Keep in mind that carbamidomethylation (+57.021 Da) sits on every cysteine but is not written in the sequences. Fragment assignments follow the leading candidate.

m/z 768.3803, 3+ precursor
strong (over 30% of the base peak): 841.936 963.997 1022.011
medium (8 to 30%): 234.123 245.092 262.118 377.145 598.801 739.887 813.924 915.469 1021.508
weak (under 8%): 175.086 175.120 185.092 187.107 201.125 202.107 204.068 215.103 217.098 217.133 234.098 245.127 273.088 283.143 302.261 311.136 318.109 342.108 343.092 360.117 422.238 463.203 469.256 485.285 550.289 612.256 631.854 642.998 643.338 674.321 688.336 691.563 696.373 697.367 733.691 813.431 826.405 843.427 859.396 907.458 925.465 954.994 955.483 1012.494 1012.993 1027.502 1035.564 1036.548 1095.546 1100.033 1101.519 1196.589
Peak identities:
- y1+ +R, 175.120
- y3+ +FF, 469.256
- y8+, 1035.564
- y10++ +AR, 631.854
- y11++ +E, 696.373
- y12++ +S, 739.887
- y13++ +F, 813.431
- y14++ +G, 841.936
- y15++ +F, 915.469
- y16++ +P, 963.997
- y16+++, 642.998
- y17++ +D, 1021.508
- b2+ +NF, 262.118
- b3+ +D, 377.145
- y16-H2O++, 954.994
- y16-NH3++, 955.483
- y17-H2O++, 1012.494
- y17-NH3++, 1012.993
- b2-NH3+, 245.092
- b3-NH3+, 360.117
- a2+, 234.123
- PF-CO internal, 217.133
- PF internal, 245.127
- y16+++ isotope, 643.338
- y17++ isotope, 1022.011
Peptide matches:
1. NFDPFGFSEARPENLLFFR (confident)
Mods: none | Monoisotopic mass: 2302.1171 Da | Error: +0.9 ppm | Backbone bonds with an ion: 11 of 18 | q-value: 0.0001 | Protein: Light harvesting complex protein (LHCP30, D7FQJ9) | Neutral mass: 2302.119 Da

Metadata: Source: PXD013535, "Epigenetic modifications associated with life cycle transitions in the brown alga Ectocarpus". Species of origin: Ectocarpus siliculosus. Recorded for this sample: strain: Ec32; material: histones from isolated nuclei; extract: acid-extracted histones, SDS-PAGE gel band, protease digest. Enzyme: trypsin. Setup: Q Exactive HF-X, HCD.